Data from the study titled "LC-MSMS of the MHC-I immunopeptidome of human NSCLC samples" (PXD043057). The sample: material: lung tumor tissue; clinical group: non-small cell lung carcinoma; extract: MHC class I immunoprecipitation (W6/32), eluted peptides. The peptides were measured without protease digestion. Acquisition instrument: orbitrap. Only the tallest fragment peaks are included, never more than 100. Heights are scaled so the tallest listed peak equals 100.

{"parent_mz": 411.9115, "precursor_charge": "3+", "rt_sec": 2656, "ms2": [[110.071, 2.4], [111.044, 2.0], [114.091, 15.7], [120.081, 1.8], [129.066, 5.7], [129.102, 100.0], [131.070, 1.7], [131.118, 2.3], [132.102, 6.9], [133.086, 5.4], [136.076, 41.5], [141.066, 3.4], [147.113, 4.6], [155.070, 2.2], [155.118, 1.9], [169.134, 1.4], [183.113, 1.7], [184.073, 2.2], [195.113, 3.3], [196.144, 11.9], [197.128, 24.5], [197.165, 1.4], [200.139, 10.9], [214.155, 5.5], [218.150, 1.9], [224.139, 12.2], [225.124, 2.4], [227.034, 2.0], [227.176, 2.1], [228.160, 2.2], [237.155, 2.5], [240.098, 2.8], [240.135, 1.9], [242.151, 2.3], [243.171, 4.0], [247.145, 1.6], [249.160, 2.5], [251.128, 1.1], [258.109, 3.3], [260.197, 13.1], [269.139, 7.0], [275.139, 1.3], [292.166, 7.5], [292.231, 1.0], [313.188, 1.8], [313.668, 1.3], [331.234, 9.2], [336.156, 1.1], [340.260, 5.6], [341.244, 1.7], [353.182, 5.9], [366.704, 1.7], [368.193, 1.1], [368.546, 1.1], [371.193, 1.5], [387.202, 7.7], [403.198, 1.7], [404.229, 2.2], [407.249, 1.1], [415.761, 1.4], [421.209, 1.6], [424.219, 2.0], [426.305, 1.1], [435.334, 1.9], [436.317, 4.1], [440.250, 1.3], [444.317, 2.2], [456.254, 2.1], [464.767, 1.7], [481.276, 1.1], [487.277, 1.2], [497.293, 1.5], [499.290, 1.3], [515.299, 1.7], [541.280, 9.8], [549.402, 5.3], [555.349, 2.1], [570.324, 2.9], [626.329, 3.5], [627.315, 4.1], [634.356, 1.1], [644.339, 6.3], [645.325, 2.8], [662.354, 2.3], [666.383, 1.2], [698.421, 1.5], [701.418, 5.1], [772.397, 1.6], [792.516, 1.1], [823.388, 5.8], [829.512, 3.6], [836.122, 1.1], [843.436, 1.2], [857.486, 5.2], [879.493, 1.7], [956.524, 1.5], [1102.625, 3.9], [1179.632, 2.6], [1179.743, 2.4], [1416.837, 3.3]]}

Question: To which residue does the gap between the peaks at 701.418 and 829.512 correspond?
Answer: Spacing 128.094 -> lysine (K), residue mass 128.095.

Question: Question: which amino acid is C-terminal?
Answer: L/I (leucine or isoleucine).

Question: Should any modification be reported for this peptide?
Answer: Nope.

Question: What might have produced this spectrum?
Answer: QLYKEQLAKL (prob. 0.99)

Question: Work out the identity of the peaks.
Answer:
imm(Y): 136.076
y1-H2O: 114.091
y2: 260.197
b2-H2O: 224.139
y3: 331.234
b3-H2O: 387.202
y1: 132.102
b5-H2O: 644.339
int(EQL-H2O): 353.182
a2: 214.155
y6: 701.418
y2-NH3: 243.171
b9: 1102.625
y7: 829.512
b5-NH3: 645.325
b2-NH3: 225.124
b5: 662.354
b2: 242.151
y4: 444.317
y5-NH3: 555.349
int(QLA): 313.188
int(YKE-H2O): 403.198
b4-H2O: 515.299
int(YKE): 421.209
b6-H2O: 772.397
b8-H2O: 956.524
int(EQL): 371.193
int(KEQL): 499.290
a5: 634.356
y4-H2O: 426.305

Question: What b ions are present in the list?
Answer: b2, b5 and b9.

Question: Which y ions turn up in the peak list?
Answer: y1, y2, y3, y4, y6 and y7.

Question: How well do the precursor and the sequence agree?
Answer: The calculated m/z comes out at 411.9116, for an error of -0.2 ppm.

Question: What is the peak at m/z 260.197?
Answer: The ion y2 gives the peak at m/z 260.197; it corresponds to the last 2 residues (KL), charge 1+.